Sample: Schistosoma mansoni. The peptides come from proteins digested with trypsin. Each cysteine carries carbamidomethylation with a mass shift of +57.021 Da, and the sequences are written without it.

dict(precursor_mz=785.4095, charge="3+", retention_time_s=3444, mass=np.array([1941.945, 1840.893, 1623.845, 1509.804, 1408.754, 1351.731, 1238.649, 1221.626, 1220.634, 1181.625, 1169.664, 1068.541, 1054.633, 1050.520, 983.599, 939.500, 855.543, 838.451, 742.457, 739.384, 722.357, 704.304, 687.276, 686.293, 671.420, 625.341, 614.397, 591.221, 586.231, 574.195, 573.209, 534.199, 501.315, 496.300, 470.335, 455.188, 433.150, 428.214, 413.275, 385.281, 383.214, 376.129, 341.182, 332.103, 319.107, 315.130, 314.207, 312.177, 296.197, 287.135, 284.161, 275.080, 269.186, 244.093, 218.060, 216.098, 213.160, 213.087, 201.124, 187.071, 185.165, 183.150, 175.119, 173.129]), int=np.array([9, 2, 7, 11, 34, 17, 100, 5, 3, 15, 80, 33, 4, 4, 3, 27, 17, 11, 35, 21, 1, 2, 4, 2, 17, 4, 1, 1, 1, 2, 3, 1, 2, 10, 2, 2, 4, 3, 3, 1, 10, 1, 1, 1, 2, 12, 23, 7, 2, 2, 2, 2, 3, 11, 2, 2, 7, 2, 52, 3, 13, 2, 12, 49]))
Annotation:
ion	m/z
y11	1238.649
b2	201.124
a2	173.129
y13	1408.754
y9	1068.541
y8	939.500
b3	314.207
y6	739.384
y12	1351.731
y10	1181.625
internal VI-CO	185.165
y1	175.119
y14	1509.804
internal NE	244.093
y7	838.451
y4	496.300
y3	383.214
y18	1941.945
y2	312.177
y15	1623.845
internal VI	213.160
y11-NH3	1221.626
y5	625.341
internal TGCN	433.150
internal NELA	428.214
b4	413.275
y11-H2O	1220.634
internal NT	216.098
internal GC	218.060
internal CN	275.080
internal TGC	319.107
y17	1840.893
b3-H2O	296.197
y6-NH3	722.357
internal CNT	376.129
a4	385.281
internal GCN	332.103
Putative peptide: TVIVTGCNTGIGLETVNELAHR
Probability correct: 0.99
Mods: only the fixed ones
Theoretical neutral mass: 2353.2060 Da
Mass error: +0.3 ppm
Cleavages seen: 19 of 21
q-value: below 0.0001
Observed mass: 2353.207 Da
Order taken from the database: T1-V2, G6-C7